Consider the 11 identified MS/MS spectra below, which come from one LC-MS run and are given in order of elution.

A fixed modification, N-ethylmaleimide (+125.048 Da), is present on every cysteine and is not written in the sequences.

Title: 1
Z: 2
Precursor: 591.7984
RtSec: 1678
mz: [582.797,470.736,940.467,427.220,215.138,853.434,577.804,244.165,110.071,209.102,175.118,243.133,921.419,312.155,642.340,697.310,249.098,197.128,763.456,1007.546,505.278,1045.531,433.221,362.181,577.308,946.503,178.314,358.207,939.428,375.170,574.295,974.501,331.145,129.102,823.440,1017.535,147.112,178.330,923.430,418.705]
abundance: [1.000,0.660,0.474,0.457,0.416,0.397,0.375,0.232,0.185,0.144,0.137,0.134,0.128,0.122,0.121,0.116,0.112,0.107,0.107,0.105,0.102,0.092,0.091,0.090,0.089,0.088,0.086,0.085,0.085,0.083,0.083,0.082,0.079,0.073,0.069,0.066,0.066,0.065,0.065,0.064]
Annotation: 147.112 y1 +K; 244.165 y2 +P; 358.207 y3 +N; 505.278 y4 +F; 642.340 y5 +H; 853.434 y7 +PN; 940.467 y8 +S; 470.736 y8²⁺; 243.133 b2 +EI; 427.220 b4 +SP; 939.428 b8; 129.102 y1-H2O; 418.705 y7-NH3²⁺; 923.430 y8-NH3; 312.155 b3-H2O; 331.145 b6-NH3²⁺; 921.419 b8-H2O; 215.138 a2; 582.797 p-H2O²⁺; 110.071 Imm-H
Plausible peptides:
1. EISPNHFNPK (99%)
Backbone bonds with an ion: 8 of 9
Order taken from the database: E1-I2

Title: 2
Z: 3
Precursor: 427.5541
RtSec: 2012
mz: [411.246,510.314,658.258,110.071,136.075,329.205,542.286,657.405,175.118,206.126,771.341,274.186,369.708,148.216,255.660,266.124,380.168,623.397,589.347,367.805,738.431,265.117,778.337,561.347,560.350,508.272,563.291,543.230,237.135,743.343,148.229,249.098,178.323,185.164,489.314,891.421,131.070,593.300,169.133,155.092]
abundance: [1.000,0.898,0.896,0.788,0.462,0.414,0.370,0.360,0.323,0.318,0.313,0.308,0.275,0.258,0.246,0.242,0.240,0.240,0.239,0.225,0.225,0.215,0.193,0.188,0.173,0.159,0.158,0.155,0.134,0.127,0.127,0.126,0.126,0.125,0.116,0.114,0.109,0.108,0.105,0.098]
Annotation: 175.118 y1 +R; 274.186 y2 +V; 411.246 y3 +H; 206.126 y3²⁺; 510.314 y4 +V; 255.660 y4²⁺; 623.397 y5 +I; 738.431 y6 +D; 508.272 y9²⁺ +GGY; 266.124 b2 +HQ; 380.168 b4 +GG; 543.230 b5 +Y; 658.258 b6 +D; 771.341 b7 +I; 563.291 y10-H2O²⁺; 249.098 b2-NH3; 743.343 a7; 237.135 internal VH; 110.071 Imm-H; 136.075 Imm-Y
Plausible peptides:
1. HQGGYDIVHVR (99%)
Backbone bonds with an ion: 8 of 10
Order taken from the database: H1-Q2

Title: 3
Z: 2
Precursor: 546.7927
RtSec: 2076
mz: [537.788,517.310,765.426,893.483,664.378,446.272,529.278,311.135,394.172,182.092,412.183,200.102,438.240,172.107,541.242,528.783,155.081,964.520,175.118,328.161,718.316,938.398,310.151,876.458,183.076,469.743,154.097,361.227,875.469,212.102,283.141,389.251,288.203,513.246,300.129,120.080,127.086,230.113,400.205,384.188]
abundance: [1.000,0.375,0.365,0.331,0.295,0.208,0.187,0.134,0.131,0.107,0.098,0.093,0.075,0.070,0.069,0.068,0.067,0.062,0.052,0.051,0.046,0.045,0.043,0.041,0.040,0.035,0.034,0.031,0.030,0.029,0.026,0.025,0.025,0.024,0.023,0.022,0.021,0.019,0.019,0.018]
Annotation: 175.118 y1 +R; 288.203 y2 +I; 389.251 y3 +T; 446.272 y4 +G; 517.310 y5 +A; 664.378 y6 +F; 765.426 y7 +T; 893.483 y8 +Q; 964.520 y9 +A; 200.102 b2 +QA; 328.161 b3 +Q; 875.469 y8-H2O; 876.458 y8-NH3; 438.240 y8-H2O²⁺; 182.092 b2-H2O; 183.076 b2-NH3; 310.151 b3-H2O; 311.135 b3-NH3; 412.183 b4-NH3; 172.107 a2; 537.788 p-H2O²⁺; 212.102 internal QT-H2O; 230.113 internal QT; 120.080 Imm-F
Plausible peptides:
1. QAQTFAGTIR (99%)
Backbone bonds with an ion: 9 of 9
Order taken from the database: none

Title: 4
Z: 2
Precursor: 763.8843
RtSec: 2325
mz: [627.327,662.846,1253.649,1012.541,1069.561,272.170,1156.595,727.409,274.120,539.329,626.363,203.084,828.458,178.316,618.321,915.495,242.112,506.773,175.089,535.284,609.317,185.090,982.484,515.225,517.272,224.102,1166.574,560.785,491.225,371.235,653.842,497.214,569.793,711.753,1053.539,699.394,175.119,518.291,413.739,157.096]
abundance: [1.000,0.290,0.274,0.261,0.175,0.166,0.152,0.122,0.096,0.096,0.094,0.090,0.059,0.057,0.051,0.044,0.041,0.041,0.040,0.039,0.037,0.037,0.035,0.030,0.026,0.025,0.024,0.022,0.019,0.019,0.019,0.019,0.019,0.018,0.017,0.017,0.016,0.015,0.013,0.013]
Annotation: 175.119 y1 +R; 272.170 y2 +P; 371.235 y3 +V; 539.329 y5 +PA; 626.363 y6 +S; 727.409 y7 +T; 828.458 y8 +T; 915.495 y9 +S; 1012.541 y10 +P; 506.773 y10²⁺; 1069.561 y11 +G; 535.284 y11²⁺; 1156.595 y12 +S; 1253.649 y13 +P; 627.327 y13²⁺; 662.846 y14²⁺ +A; 203.084 b2 +MA; 274.120 b3 +A; 515.225 b6 +PSG; 569.793 y12-H2O²⁺; 618.321 y13-H2O²⁺; 653.842 y14-H2O²⁺; 497.214 b6-H2O; 175.089 a2; 157.096 internal PS-CO; 185.090 internal PS; 224.102 internal PSG-H2O; 242.112 internal PSG
Plausible peptides:
1. MAAPSGPSTTSPAVPR (99%)
Backbone bonds with an ion: 13 of 15
Order taken from the database: M1-A2, P12-A13

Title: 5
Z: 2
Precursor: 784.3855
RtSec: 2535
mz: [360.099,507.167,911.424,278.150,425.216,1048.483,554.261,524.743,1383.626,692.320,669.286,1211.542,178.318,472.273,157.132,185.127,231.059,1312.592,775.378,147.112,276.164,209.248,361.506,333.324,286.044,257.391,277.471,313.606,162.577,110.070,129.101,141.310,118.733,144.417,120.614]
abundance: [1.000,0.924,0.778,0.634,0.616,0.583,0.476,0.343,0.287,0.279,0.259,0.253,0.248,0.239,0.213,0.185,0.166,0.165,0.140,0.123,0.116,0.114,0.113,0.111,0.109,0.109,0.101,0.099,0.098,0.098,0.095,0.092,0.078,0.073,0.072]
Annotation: 276.164 y2 +TR; 911.424 y7; 1048.483 y8 +H; 524.743 y8²⁺; 1211.542 y9 +Y; 1312.592 y10 +T; 1383.626 y11 +A; 692.320 y11²⁺; 185.127 b2 +AI; 157.132 a2; 775.378 p-H2O²⁺; 110.070 Imm-H
Plausible peptides:
1. AIATYHGYTWQTR (99%)
Backbone bonds with an ion: 6 of 12
Order taken from the database: A1-I2, G7-Q11, T12-R13

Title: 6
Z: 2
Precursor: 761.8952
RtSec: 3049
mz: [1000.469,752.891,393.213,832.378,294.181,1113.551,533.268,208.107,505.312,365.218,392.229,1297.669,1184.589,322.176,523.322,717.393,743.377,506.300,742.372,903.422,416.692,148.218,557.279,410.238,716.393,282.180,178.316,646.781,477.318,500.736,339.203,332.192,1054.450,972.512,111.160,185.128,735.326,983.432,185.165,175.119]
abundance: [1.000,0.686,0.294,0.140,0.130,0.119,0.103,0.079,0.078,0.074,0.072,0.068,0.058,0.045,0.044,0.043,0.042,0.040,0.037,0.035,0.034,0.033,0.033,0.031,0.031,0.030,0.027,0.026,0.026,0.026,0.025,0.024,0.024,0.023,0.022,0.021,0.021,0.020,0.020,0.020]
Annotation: 175.119 y1 +R; 533.268 y5; 735.326 y7 +SD; 832.378 y8 +P; 416.692 y8²⁺; 903.422 y9 +A; 1000.469 y10 +P; 500.736 y10²⁺; 1113.551 y11 +L; 557.279 y11²⁺; 1184.589 y12 +A; 1297.669 y13 +L; 339.203 b3 +QPL; 410.238 b4 +A; 523.322 b5 +L; 983.432 y10-NH3; 208.107 b2-H2O; 322.176 b3-NH3; 392.229 b4-H2O; 393.213 b4-NH3; 505.312 b5-H2O; 506.300 b5-NH3; 972.512 b10-H2O; 752.891 p-H2O²⁺; 185.128 internal LA; 282.180 internal PLA
Plausible peptides:
1. QPLALPAPSDGETAR (99%)
Backbone bonds with an ion: 9 of 14
Order taken from the database: Q1-P2, S9-D10, G11-A14

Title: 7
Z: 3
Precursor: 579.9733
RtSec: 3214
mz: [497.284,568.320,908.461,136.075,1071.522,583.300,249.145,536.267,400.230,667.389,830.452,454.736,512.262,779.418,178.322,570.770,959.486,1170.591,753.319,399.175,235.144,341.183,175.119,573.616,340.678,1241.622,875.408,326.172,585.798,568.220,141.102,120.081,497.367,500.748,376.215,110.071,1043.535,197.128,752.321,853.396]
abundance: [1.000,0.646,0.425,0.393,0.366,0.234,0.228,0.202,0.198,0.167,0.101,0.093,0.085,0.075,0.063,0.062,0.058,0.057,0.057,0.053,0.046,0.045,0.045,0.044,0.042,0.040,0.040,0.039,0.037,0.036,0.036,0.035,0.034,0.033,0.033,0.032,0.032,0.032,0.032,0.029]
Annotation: 175.119 y1 +R; 400.230 y4 +PAG; 497.284 y5 +P; 249.145 y5²⁺; 568.320 y6 +A; 667.389 y7 +V; 830.452 y8 +Y; 959.486 y9 +E; 399.175 b3 +FNH; 512.262 b4 +L; 583.300 b5 +A; 340.678 b6²⁺ +P; 779.418 b7 +V; 908.461 b8 +E; 454.736 b8²⁺; 1071.522 b9 +Y; 536.267 b9²⁺; 1170.591 b10 +V; 585.798 b10²⁺; 1241.622 b11 +A; 1043.535 a9; 197.128 internal PV; 326.172 internal PVE; 110.071 Imm-H; 120.081 Imm-F; 136.075 Imm-Y
Plausible peptides:
1. FNHLAPVEYVAPPAGR (99%)
Backbone bonds with an ion: 11 of 15
Order taken from the database: F1-H3, P13-G15

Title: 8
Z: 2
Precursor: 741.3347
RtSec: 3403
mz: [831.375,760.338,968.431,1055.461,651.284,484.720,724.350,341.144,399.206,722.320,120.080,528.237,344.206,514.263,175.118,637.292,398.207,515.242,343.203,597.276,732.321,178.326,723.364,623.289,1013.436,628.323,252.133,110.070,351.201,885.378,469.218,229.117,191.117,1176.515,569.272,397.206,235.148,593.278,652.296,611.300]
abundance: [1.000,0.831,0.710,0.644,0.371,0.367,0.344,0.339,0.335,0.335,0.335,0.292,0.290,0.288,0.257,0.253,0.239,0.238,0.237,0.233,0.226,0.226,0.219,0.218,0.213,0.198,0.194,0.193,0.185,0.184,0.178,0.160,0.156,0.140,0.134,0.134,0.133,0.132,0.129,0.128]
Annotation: 175.118 y1 +R; 469.218 y3 +YM; 597.276 y4 +Q; 760.338 y5 +Y; 831.375 y6 +A; 968.431 y7 +H; 484.720 y7²⁺; 1055.461 y8 +S; 528.237 y8²⁺; 637.292 y10²⁺ +AF; 651.284 b6; 722.320 b7 +A; 885.378 b8 +Y; 1013.436 b9 +Q; 1176.515 b10 +Y; 252.133 a3; 623.289 a6; 732.321 p-H2O²⁺; 110.070 Imm-H; 120.080 Imm-F
Plausible peptides:
1. (pyro)-QPAFSHAYQYMR (99%)
Backbone bonds with an ion: 9 of 11
Order taken from the database: Q1-P2, A3-F4

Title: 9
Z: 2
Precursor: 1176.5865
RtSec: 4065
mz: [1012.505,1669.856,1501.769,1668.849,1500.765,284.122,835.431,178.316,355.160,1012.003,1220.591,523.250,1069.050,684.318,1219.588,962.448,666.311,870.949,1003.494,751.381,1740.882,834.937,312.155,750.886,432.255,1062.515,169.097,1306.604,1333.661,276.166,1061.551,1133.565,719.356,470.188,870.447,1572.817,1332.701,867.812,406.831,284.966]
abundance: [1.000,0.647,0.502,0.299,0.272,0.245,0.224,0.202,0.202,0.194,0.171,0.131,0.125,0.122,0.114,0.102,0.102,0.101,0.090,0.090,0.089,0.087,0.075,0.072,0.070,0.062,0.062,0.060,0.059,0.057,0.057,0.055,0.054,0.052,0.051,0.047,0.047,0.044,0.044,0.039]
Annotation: 276.166 y2 +TR; 432.255 y4 +GV; 962.448 y9; 1219.588 y12 +SAV; 1500.765 y15 +PAL; 750.886 y15²⁺; 1668.849 y17 +PA; 834.937 y17²⁺; 870.447 y18²⁺ +A; 1012.003 y21²⁺ +PAD; 684.318 b7; 1003.494 y21-NH3²⁺; 312.155 b3-H2O; 666.311 b7-H2O; 284.122 internal PAD; 355.160 internal PADA; 523.250 internal PADAPA; 751.381 y15²⁺ 13C; 870.949 y18²⁺ 13C; 1220.591 y12 13C
Plausible peptides:
1. DTLPADAPAPALSAVNESAEGVTR (90%)
Backbone bonds with an ion: 8 of 23
Order taken from the database: D1-L3, P4-D6, P8-A9, P10-L12, S13-V15, N16-E20, G21-V22, T23-R24

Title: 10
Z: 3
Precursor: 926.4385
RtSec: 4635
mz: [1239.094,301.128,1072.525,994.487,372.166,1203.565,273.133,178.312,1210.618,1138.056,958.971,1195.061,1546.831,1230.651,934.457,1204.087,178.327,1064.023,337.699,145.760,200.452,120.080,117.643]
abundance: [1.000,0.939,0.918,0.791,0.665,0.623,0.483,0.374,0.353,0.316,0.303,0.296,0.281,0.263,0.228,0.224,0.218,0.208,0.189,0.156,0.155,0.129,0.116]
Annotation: 934.457 y8; 1210.618 y10 +YI; 958.971 y17²⁺; 994.487 y18²⁺ +A; 1072.525 y20²⁺ +GV; 1138.056 y21²⁺ +M; 1203.565 y22²⁺ +M; 1239.094 y23²⁺ +A; 301.128 b2 +NW; 372.166 b3 +A; 1064.023 y20-NH3²⁺; 273.133 a2
Plausible peptides:
1. NWAMMGVANGQNGHVYITDLDTIEK (90%)
Backbone bonds with an ion: 8 of 24
Order taken from the database: N1-W2, G6-V7, N9-V15, Y16-I17, T18-K25

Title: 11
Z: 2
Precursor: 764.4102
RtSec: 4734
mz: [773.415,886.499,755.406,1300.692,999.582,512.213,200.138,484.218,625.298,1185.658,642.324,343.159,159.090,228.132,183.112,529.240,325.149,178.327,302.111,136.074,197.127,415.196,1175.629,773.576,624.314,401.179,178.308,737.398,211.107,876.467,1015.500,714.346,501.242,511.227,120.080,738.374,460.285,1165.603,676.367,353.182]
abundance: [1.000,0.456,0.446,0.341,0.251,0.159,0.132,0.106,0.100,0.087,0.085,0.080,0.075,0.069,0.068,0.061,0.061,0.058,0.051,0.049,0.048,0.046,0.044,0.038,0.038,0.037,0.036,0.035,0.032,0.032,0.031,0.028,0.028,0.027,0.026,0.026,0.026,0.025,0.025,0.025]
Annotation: 460.285 y4; 676.367 y6 +SE; 773.415 y7 +P; 886.499 y8 +L; 999.582 y9 +L; 1185.658 y10 +W; 1300.692 y11 +D; 228.132 b2 +QV; 343.159 b3 +D; 529.240 b4 +W; 642.324 b5 +L; 755.406 b6 +L; 211.107 b2-NH3; 325.149 b3-H2O; 511.227 b4-H2O; 512.213 b4-NH3; 624.314 b5-H2O; 625.298 b5-NH3; 737.398 b6-H2O; 738.374 b6-NH3; 200.138 a2; 501.242 a4; 302.111 internal DW; 401.179 internal VDW; 415.196 internal DWL; 159.090 Imm-W
Plausible peptides:
1. QVDWLLPSEATLR (99%)
Backbone bonds with an ion: 7 of 12
Order taken from the database: Q1-V2, S8-E9, A10-R13

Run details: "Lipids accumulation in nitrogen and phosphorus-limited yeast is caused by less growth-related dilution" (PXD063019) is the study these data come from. Species in the dataset: Yarrowia lipolytica and Rhodotorula toruloides. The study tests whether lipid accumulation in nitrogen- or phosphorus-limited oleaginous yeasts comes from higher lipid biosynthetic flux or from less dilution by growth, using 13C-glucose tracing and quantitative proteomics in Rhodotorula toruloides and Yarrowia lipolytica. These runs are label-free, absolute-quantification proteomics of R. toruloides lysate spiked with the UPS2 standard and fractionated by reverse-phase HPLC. Sample details: strain: IFO0880; material: cells; method: label-free data-dependent acquisition, Orbitrap Fusion Lumos. Proteins were digested with trypsin. These are HCD spectra.